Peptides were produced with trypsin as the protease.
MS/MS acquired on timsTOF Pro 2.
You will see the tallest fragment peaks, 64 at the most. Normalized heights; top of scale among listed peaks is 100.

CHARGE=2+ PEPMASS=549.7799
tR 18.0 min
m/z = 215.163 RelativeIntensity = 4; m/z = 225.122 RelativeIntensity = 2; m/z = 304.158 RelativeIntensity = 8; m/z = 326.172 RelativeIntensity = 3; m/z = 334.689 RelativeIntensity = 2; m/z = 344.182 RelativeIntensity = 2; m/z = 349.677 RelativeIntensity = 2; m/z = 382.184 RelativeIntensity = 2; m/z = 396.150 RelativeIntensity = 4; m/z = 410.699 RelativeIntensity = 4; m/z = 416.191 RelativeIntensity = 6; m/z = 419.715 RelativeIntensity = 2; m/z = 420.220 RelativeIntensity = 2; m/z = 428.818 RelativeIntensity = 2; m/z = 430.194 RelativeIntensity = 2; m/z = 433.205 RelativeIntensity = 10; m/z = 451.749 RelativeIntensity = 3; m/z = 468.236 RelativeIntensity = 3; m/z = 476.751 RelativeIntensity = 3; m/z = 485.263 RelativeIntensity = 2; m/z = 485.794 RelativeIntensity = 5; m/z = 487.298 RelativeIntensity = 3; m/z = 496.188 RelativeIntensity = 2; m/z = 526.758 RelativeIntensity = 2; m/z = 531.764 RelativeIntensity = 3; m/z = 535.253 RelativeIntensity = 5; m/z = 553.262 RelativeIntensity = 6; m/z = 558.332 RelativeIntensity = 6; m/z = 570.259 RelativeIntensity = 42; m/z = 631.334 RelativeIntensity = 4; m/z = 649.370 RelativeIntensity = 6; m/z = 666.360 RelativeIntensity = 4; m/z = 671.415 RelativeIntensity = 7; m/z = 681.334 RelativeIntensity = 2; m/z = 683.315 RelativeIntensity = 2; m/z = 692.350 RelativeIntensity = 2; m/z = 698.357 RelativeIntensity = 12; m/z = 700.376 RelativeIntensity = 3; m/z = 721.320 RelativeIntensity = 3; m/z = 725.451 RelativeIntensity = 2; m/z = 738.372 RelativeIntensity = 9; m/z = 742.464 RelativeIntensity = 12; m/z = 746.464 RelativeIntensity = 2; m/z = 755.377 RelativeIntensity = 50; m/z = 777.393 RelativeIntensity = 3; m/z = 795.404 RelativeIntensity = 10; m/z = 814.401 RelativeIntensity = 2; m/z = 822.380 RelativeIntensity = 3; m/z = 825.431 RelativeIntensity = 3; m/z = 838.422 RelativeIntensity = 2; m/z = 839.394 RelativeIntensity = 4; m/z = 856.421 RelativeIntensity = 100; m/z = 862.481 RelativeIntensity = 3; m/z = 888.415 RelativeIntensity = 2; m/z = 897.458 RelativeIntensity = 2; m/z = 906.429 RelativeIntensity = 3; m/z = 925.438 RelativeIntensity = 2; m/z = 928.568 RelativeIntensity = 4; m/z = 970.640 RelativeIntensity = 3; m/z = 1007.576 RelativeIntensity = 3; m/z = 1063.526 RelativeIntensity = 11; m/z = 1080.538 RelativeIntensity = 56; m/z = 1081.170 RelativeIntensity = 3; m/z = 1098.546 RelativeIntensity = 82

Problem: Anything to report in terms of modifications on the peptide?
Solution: The answer is no.

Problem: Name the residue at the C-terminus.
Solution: That is arginine (R).

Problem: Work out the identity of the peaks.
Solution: 856.421 [y7], 1098.546 [precursor], 755.377 [y6], 570.259 [y4], 698.357 [y5], 433.205 [y3], 795.404 [b7], 304.158 [y2], 839.394 [y7-NH3], 666.360 [b6], 396.150 [int(HEE)], 476.751 [y8-NH3(2+)], 906.429 [b8-H2O], 326.172 [b3-H2O], 777.393 [b7-H2O], 485.263 [y8(2+)], 838.422 [y7-H2O], 344.182 [b3], 349.677 [y5(2+)], 419.715 [y7-H2O(2+)], 225.122 [b2-H2O], 681.334 [y5-NH3]

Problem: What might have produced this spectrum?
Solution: EITGKHEER
Probability: 0.99

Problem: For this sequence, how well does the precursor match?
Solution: Referenced to the computed m/z of 549.7805, the error is -1.2 ppm.

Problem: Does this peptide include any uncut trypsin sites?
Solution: The enzyme failed to cut after K5, giving a count of 1.

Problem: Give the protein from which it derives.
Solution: Heat shock protein beta-1 (HSPB1, P04792), residues 119 to 127.

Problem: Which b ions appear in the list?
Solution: b3, b6 and b7.